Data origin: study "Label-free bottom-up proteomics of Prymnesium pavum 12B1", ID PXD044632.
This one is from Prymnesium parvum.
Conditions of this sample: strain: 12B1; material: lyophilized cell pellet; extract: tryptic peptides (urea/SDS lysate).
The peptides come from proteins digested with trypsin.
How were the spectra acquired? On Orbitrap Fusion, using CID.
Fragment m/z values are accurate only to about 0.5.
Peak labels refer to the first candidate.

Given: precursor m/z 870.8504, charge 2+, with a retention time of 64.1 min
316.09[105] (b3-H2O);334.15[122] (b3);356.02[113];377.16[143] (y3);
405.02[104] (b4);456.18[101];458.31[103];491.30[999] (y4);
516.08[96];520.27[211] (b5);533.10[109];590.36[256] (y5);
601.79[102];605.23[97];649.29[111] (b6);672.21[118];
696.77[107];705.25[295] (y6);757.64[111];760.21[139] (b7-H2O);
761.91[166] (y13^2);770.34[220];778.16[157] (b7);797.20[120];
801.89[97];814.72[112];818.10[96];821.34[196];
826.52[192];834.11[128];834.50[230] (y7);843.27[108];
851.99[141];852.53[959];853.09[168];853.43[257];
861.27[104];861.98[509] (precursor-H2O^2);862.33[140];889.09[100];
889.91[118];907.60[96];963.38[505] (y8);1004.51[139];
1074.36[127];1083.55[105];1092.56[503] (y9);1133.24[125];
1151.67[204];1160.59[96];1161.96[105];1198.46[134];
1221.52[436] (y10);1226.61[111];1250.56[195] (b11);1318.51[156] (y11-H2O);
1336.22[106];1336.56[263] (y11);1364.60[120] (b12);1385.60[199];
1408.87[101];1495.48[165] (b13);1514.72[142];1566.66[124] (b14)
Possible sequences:
#1 FADADEEEEDVNMAR, 0.99
Modifications: none | Precursor mass error: -4.7 ppm | Explained intensity: 50% | Bond coverage: 13 of 14 | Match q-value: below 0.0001 | From protein: Uncharacterized protein (AB1Y20_019270, A0AB34JS19) | Residues: 62-76 | Species: Prymnesium parvum | Observed mass: 1739.686 Da